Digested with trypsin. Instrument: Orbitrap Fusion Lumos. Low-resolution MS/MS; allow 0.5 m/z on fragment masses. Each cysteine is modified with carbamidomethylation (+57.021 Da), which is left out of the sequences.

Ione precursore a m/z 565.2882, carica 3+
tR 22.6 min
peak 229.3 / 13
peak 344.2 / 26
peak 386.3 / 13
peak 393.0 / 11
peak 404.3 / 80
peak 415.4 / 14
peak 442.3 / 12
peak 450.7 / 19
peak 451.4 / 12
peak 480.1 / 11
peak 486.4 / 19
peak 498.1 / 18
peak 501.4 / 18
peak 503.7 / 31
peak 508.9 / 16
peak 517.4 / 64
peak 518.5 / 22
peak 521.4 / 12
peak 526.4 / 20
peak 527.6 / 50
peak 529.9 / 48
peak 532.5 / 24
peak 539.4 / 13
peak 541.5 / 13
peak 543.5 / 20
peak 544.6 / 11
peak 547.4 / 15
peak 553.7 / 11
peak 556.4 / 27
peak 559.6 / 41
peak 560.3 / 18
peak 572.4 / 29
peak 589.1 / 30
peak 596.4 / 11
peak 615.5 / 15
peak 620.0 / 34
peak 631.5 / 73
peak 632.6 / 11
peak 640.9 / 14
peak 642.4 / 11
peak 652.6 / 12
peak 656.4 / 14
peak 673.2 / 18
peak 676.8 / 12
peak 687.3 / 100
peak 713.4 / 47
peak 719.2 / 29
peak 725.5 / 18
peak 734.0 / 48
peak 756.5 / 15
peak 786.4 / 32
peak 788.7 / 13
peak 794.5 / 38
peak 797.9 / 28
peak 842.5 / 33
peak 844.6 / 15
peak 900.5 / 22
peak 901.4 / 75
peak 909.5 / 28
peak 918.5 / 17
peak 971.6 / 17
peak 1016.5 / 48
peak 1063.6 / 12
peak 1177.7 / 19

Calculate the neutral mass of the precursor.
Take the m/z, subtract 1.00728, multiply what remains by 3, and you get 1692.843 Da.

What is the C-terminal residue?
Residue: arginine (R).

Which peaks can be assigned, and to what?
404.3 (y(4)), 517.4 (y(5) +I), 631.5 (y(6) +N), 794.5 (y(7) +Y), 909.5 (y(8) +D), 734.0 (y(13)²⁺), 797.9 (y(14)²⁺ +K), 900.5 (b(8)), 450.7 (b(8)²⁺), 1063.6 (b(9) +Y), 1177.7 (b(10) +N), 589.1 (b(10)²⁺), 386.3 (y(4)-H2O), 532.5 (b(9)²⁺ or y(14)³⁺), 559.6 (precursor-H2O³⁺), 518.5 (y(5) iso1), 632.6 (y(6) iso1)

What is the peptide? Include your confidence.
VKDKDAQDYNISAAR (0.99)

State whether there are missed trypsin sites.
Yes, 2: after K2 and K4.

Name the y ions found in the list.
y4, y5, y6, y7, y8, y13 and y14.